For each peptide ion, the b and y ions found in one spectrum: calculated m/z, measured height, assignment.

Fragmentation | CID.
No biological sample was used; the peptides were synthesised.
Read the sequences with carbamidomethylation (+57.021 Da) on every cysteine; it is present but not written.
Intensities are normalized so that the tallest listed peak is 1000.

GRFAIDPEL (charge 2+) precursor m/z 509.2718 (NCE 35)
214.1299	15 = b2
261.1445	31 = y2
358.1973	692 = y3
361.1983	15 = b3
379.2032	62 = b7 2+
432.2354	46 = b4
443.7245	1000 = b8 2+
473.2242	662 = y4
480.7611	62 = y8 2+
545.3195	754 = b5
586.3083	46 = y5
657.3454	31 = y6
660.3464	815 = b6
757.3992	77 = b7
804.4138	31 = y7
886.4418	369 = b8

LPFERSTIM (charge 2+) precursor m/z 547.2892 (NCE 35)
211.1441	90 = b2
263.1424	80 = y2
322.1818	10 = b5 2+
358.2125	40 = b3
365.6978	70 = b6 2+
416.2216	180 = b7 2+
442.2207	170 = y7 2+
451.2221	100 = y4
472.7636	540 = b8 2+
487.2551	60 = b4
490.7471	1000 = y8 2+
607.3232	80 = y5
643.3562	60 = b5
730.3882	30 = b6
736.3658	110 = y6
831.4359	290 = b7
883.4342	410 = y7
944.5200	280 = b8
980.4870	110 = y8

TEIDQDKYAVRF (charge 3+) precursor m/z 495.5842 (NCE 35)
231.0975	100 = b2
328.1818	10 = y5 2+
421.2558	20 = y3
513.7720	20 = y8 2+
571.2855	130 = y9 2+
627.8275	1000 = y10 2+
655.3562	20 = y5
692.3488	60 = y11 2+

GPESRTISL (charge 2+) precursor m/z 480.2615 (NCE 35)
155.0815	30 = b2
219.1339	550 = y2
284.1241	60 = b3
332.2180	20 = y3
371.1561	100 = b4
403.2243	10 = y7 2+
414.7141	260 = b8 2+
433.2657	20 = y4
451.7507	60 = y8 2+
527.2573	70 = b5
589.3668	50 = y5
628.3049	60 = b6
676.3988	170 = y6
741.3890	1000 = b7
805.4414	100 = y7
828.4210	140 = b8

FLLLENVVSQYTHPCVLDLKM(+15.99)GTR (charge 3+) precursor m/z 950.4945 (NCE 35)
361.2049	20 = y6 2+
374.2438	60 = b3
475.2604	10 = y8 2+
480.2235	20 = y4
487.3279	30 = b4
608.3185	20 = y5
616.3705	40 = b5
721.4025	200 = y6
730.4134	30 = b6
772.9090	140 = b13 2+
821.4354	30 = b14 2+
829.4818	130 = b7
836.4294	50 = y7
853.9213	240 = y14 2+
901.4507	50 = b15 2+
917.9506	90 = y15 2+
928.5502	130 = b8
961.4666	370 = y16 2+
1007.5270	10 = b17 2+
1011.0008	1000 = y17 2+
1015.5823	30 = b9
1048.5819	20 = y9
1060.5350	200 = y18 2+
1065.0404	40 = b18 2+
1117.5564	630 = y19 2+
1143.6409	30 = b10
1182.0778	580 = y20 2+
1185.6300	20 = b20 2+
1208.6125	20 = y10
1238.6198	380 = y21 2+
1259.1477	10 = b21 2+
1287.6583	40 = b22 2+
1295.1619	280 = y22 2+
1305.6654	80 = y11
1306.7042	80 = b11
1407.7518	20 = b12
1442.7242	20 = y12
1544.8108	40 = b13

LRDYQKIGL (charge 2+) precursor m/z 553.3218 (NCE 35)
189.1234	30 = y2
270.1924	30 = b2
302.2074	50 = y3
385.2194	110 = b3
402.7218	40 = b6 2+
430.3024	60 = y4
459.2638	1000 = b7 2+
487.7745	240 = b8 2+
496.7798	190 = y8 2+
676.3413	310 = b5
721.4243	30 = y6
804.4363	440 = b6
836.4512	30 = y7
917.5203	30 = b7

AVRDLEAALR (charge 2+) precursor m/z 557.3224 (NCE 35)
171.1128	20 = b2
175.1190	210 = y1
288.2030	60 = y2
327.2139	120 = b3
359.2401	70 = y3
378.2060	20 = b7 2+
413.7245	80 = b8 2+
430.2773	1000 = y4
442.2408	430 = b4
470.2665	10 = b9 2+
472.2696	150 = y8 2+
521.8038	80 = y9 2+
672.4039	610 = y6
684.3675	810 = b6
755.4046	210 = b7
787.4308	610 = y7
826.4418	500 = b8
939.5258	640 = b9